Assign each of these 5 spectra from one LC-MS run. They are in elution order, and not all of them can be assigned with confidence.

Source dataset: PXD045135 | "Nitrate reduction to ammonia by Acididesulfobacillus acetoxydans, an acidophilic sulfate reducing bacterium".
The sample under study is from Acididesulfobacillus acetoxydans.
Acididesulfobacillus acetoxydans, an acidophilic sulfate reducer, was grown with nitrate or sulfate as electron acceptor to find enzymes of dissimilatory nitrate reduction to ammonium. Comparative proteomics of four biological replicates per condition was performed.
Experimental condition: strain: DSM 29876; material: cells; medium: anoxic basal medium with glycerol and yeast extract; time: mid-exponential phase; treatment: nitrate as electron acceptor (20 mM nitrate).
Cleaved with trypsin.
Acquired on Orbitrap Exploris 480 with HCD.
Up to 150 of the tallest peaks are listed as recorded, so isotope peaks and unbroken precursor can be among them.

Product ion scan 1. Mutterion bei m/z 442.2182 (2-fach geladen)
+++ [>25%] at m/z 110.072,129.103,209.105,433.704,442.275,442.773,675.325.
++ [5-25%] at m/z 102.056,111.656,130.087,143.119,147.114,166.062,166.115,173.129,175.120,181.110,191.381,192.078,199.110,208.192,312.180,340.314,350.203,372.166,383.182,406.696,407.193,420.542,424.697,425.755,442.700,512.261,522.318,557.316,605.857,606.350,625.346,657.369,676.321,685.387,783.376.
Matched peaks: [(102.056, "imm. E"), (110.072, "imm. H"), (175.120, "y1"), (181.110, "a2"), (209.105, "b2"), (312.180, "y2"), (372.166, "b3"), (406.696, "y6++"), (433.704, "precursor-NH3++"), (512.261, "y4"), (675.325, "y5")]
Ranking:
- AHYAEHR (0.90)
Modified residues: none
Calculated mass: 882.4096 Da
Source protein: Nucleoside diphosphate kinase (ndk, A0A8S0X3A2)
Observed mass: 882.422 Da

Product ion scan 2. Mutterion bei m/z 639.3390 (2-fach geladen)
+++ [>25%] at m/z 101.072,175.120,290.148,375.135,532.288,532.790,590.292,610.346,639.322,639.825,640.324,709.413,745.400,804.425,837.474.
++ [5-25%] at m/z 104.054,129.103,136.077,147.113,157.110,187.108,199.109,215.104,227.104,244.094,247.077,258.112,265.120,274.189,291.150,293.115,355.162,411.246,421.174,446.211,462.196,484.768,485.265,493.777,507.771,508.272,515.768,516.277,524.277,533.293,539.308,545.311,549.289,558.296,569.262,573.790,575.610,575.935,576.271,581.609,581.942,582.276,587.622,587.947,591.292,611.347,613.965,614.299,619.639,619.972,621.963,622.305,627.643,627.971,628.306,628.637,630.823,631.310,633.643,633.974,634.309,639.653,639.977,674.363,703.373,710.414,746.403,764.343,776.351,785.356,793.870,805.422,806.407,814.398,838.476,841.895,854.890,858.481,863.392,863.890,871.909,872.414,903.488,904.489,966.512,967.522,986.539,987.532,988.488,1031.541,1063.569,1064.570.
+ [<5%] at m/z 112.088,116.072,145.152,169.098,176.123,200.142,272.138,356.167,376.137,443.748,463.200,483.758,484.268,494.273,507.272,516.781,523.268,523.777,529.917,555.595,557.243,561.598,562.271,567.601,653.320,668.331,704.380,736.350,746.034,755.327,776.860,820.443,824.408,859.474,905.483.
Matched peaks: [(101.072, "imm. Q"), (112.088, "imm. R-NH3"), (157.110, "y1-H2O"), (175.120, "y1"), (176.123, "y1 iso1"), (187.108, "a2"), (215.104, "b2"), (274.189, "y2"), (355.162, "internal PEQ"), (356.167, "internal PEQ iso1"), (411.246, "y3"), (483.758, "y8++"), (523.777, "y9-NH3++"), (532.288, "y9++"), (532.790, "y9++ iso1"), (533.293, "y9++ iso2"), (539.308, "y4"), (569.262, "b5"), (610.346, "y5"), (611.347, "y5 iso1"), (630.823, "precursor-NH3++"), (668.331, "b6"), (709.413, "y6"), (710.414, "y6 iso1"), (820.443, "y7-NH3"), (837.474, "y7"), (838.476, "y7 iso1"), (966.512, "y8"), (967.522, "y8 iso1"), (1063.569, "y9"), (1064.570, "y9 iso1")]
Ranking:
- VDPEQVAQHVR (0.99)
Modified residues: none
Calculated mass: 1276.6524 Da
Source protein: Malate dehydrogenase (Oxaloacetate-decarboxylating) (DEACI_2825, A0A8S0XCG2)
Observed mass: 1276.663 Da

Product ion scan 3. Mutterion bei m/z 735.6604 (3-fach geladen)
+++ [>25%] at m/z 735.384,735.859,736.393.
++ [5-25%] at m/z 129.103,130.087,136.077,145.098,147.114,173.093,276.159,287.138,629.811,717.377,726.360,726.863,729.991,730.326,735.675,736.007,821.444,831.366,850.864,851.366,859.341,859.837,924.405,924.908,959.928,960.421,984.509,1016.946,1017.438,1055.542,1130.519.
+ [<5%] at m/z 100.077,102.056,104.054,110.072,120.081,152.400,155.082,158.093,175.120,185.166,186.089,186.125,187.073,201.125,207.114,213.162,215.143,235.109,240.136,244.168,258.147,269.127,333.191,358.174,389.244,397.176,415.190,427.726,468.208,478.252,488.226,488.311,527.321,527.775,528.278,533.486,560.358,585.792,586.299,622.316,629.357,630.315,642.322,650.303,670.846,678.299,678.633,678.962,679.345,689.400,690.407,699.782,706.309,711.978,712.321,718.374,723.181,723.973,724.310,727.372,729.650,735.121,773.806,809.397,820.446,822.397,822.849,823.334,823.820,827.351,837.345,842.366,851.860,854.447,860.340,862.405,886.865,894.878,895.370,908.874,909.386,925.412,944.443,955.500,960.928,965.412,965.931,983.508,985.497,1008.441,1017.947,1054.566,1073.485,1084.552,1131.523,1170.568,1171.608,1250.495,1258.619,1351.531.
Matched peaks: [(102.056, "imm. E"), (104.054, "imm. M"), (110.072, "imm. H"), (120.081, "imm. F"), (129.103, "y1-H2O"), (130.087, "y1-NH3"), (136.077, "imm. Y"), (145.098, "a2"), (147.114, "y1"), (155.082, "b2-H2O"), (158.093, "internal NA-CO"), (173.093, "b2"), (185.166, "internal VL-CO"), (186.089, "internal NA"), (213.162, "internal VL"), (258.147, "y2-H2O"), (269.127, "b3-H2O"), (276.159, "y2"), (287.138, "b3"), (358.174, "b4"), (389.244, "y3"), (427.726, "y7++"), (478.252, "y8++"), (488.226, "b5-NH3"), (488.311, "y4"), (678.299, "y17+++"), (678.633, "y17+++ iso1"), (678.962, "y17+++ iso2"), (711.978, "y18+++"), (717.377, "y6"), (718.374, "y6 iso1"), (729.650, "precursor-H2O+++"), (729.991, "precursor-NH3+++"), (730.326, "precursor-NH3+++ iso1"), (827.351, "b8"), (842.366, "y14-NH3++"), (850.864, "y14++"), (851.366, "y14++ iso1"), (851.860, "y14++ iso2"), (854.447, "y7"), (859.341, "b15++"), (859.837, "b15++ iso1"), (860.340, "b15++ iso2"), (908.874, "b16++"), (924.405, "y15++"), (924.908, "y15++ iso1"), (925.412, "y15++ iso2"), (955.500, "y8"), (959.928, "y16++"), (965.412, "b17++"), (1008.441, "y17-NH3++"), (1016.946, "y17++"), (1084.552, "y9"), (1250.495, "b11"), (1351.531, "b12")]
Ranking:
- ATNAFGENYMETHNDVLEK with a sodium ion in place of a proton (+21.982 Da); the site is not settled (0.90)
Source protein: Adenylyl-sulfate reductase (DEACI_0465, A0A8S0XAH9)
Observed mass: 2203.959 Da

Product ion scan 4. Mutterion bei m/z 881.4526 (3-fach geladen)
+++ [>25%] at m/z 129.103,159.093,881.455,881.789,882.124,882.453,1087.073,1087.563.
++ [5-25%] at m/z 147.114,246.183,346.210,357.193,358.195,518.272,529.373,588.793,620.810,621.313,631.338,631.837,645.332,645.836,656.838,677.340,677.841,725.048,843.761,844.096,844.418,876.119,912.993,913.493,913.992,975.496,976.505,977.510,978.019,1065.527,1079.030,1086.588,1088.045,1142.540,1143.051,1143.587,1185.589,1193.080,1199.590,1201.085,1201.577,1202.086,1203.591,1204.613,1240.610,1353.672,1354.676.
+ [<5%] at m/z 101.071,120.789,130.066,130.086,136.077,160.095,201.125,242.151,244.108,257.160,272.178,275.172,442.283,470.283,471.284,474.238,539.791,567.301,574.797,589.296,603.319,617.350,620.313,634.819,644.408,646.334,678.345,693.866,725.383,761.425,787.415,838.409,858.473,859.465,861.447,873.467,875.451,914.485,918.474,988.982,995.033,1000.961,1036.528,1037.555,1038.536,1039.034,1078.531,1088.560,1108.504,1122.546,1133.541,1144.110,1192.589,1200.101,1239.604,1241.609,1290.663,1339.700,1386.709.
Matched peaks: [(129.103, "y1-H2O"), (130.086, "y1-NH3"), (136.077, "imm. Y"), (147.114, "y1"), (159.093, "imm. W"), (160.095, "imm. W iso1"), (246.183, "y2"), (529.373, "y5"), (588.793, "b10++"), (589.296, "b10++ iso1"), (644.408, "y6"), (645.332, "b11++"), (645.836, "b11++ iso1"), (646.334, "b11++ iso2"), (677.340, "y12++"), (677.841, "y12++ iso1"), (678.345, "y12++ iso2"), (693.866, "b12++"), (873.467, "y8"), (875.451, "precursor-H2O+++"), (881.455, "precursor+++"), (881.789, "precursor+++ iso1"), (882.124, "precursor+++ iso2"), (882.453, "precursor+++ iso3"), (1036.528, "y9"), (1133.541, "b20-H2O++"), (1142.540, "b20++"), (1143.051, "b20++ iso1"), (1192.589, "y21-NH3++"), (1199.590, "y10"), (1201.085, "y21++"), (1239.604, "y11-NH3"), (1353.672, "y12"), (1354.676, "y12 iso1"), (1386.709, "b12")]
Ranking:
- IKGTNPDLIWLPGYYNDDGLIVK and a potassium ion in place of a proton (+37.956 Da), position not fixed by the fragments (0.90)
Source protein: Extracellular ligand-binding receptor (DEACI_0435, A0A8S0XAH4)
Observed mass: 2641.336 Da

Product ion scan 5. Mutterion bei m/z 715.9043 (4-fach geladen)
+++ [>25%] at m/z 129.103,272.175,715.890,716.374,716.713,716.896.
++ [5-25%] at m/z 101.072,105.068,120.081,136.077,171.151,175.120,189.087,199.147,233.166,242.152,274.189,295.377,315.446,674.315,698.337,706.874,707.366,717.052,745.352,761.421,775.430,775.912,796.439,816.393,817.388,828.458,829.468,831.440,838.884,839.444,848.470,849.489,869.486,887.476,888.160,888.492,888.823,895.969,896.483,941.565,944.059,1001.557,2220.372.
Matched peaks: [(101.072, "imm. Q"), (136.077, "imm. Y"), (171.151, "a2"), (175.120, "y1"), (199.147, "b2"), (242.152, "internal VAA"), (274.189, "y2"), (761.421, "b14-NH3++"), (775.430, "y14++"), (839.444, "y15++"), (887.476, "y16-NH3++"), (941.565, "b9")]
Ranking:
- VVAARPYAIQLQEVLAHLAQAEVDVR picked at isotope +1 (0.45)
- VVAARPYAIQLQ[+0.9840]EVLAHLAQAEVDVR (0.10)
Observed mass: 2859.588 Da (M+1 peak)